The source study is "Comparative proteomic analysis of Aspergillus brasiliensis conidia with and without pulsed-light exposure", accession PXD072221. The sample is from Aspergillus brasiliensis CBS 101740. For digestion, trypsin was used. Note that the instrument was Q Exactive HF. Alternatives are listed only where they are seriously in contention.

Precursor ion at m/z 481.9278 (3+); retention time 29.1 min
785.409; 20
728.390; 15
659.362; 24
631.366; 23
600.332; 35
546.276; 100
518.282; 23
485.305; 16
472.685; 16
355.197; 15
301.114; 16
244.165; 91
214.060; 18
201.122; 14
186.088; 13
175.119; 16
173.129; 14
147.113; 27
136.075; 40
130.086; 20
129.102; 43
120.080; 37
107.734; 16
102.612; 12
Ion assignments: 120.080 immonium F | 129.102 y1-H2O | 130.086 y1-NH3 | 147.113 y1 | 186.088 GQ internal | 244.165 y2 | 301.114 GQD internal | 355.197 y3-NH3 | 485.305 y4 | 518.282 a5 | 546.276 b5 | 600.332 y5 | 631.366 a6 | 659.362 b6 | 728.390 y6 | 785.409 y7
Peptide call: ARNFGIGQDIQPK - confident
Elemental formula: C63H102N20O19 | Calculated mass: 1442.7630 Da | Mass error: -1.0 ppm | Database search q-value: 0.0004 | Source protein: 60S ribosomal protein L7A (ASPBRDRAFT_73682, A0A1L9UNP3) | Position in protein: 214-226 | Taxon: Aspergillus brasiliensis | Order taken from the database: A1-G5, I10-Q11